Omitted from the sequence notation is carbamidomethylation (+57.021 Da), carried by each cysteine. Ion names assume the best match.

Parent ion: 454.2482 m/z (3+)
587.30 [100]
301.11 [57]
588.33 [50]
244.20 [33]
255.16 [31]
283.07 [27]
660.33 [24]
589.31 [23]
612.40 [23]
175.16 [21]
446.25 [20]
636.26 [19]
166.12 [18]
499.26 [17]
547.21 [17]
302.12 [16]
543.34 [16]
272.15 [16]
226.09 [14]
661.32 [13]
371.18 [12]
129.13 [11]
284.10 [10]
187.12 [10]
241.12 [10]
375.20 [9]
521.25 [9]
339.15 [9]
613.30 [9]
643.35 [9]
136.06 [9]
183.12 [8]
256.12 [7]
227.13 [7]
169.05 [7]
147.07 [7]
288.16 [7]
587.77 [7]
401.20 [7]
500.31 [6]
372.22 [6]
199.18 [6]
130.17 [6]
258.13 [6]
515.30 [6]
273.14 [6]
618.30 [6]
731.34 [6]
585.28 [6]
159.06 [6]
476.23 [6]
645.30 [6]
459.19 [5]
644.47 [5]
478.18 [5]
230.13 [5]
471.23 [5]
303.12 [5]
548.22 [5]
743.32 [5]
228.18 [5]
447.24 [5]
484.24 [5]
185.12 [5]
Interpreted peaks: 244.20 -> y2; 612.40 -> b5; 446.25 -> y4-H2O; 636.26 -> y6; 499.26 -> b4; 226.09 -> b2 or y2-H2O; 129.13 -> y1-H2O; 375.20 -> y7²⁺; 521.25 -> y5; 613.30 -> b5+i; 136.06 -> Imm-Y; 147.07 -> y1; 500.31 -> b4+i; 618.30 -> y6-H2O; 731.34 -> y7-H2O
Possible sequences: {"KPCLLIDGGYPK": 0.98}
Modifications: only the fixed ones | Monoisotopic mass: 1359.7221 Da | Precursor error: +0.5 ppm | Matched intensity: 23% | Cleavages seen: 6 of 11 | Source protein: Long-chain acyl-[acyl-carrier-protein] reductase (Tery_2279, Q112R9) | Residues: 238-249 | Organism: Trichodesmium erythraeum | Precursor neutral mass: 1359.723 Da | Stretches of unproven order: K1-L4, G8-Y10

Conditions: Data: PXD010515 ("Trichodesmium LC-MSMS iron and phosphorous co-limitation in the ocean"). The biological source of the sample is Trichodesmium erythraeum IMS101. Sample conditions: strain: IMS101. The proteins had been digested by trypsin. Acquisition instrument: Orbitrap Fusion. Fragment masses are of low resolution, good to about 0.5 m/z.